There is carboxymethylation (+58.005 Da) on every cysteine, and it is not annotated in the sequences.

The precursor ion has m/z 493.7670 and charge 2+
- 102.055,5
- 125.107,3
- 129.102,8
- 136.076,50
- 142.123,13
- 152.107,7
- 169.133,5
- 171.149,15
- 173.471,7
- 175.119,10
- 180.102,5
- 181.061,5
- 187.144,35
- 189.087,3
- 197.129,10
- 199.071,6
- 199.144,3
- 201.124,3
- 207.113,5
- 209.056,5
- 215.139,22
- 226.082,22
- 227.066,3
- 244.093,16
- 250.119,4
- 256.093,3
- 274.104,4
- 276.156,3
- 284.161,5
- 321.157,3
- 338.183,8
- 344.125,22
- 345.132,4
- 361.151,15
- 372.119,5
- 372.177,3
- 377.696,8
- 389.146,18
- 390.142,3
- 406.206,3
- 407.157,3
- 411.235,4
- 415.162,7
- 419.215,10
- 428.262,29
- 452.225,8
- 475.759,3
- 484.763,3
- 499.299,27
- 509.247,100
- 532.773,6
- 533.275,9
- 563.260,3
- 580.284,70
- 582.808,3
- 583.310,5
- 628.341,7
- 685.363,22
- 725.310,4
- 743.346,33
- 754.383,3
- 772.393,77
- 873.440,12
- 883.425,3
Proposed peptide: LTSGEAPGVR
Certainty: 99%
Also possible: nothing close
PTMs: none | Elemental formula: C41H71N13O15 | Calculated monoisotopic mass: 985.5193 Da | Precursor mass error: +0.2 ppm | Precursor neutral mass: 985.519 Da
Ions assigned: {"E immonium": 102.06, "y1": 175.12, "a2": 187.14, "b2-H2O": 197.13, "b2": 215.14, "int(SGE-H2O)": 256.09, "int(SGE)": 274.10, "b3-H2O": 284.16, "y8-H2O^2": 377.70, "y4-NH3": 411.24, "y4": 428.26, "p-H2O^2": 484.76, "y5": 499.30, "y6": 628.34, "y7": 685.36, "y8-H2O": 754.38, "y8": 772.39, "y9": 873.44}

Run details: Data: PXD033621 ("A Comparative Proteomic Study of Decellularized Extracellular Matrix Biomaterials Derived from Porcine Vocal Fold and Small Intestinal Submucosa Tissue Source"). Sample origin: Sus scrofa. Sample conditions: material: vocal fold; treatment: native (not decellularized). Digest: trypsin. The data come from Orbitrap Fusion.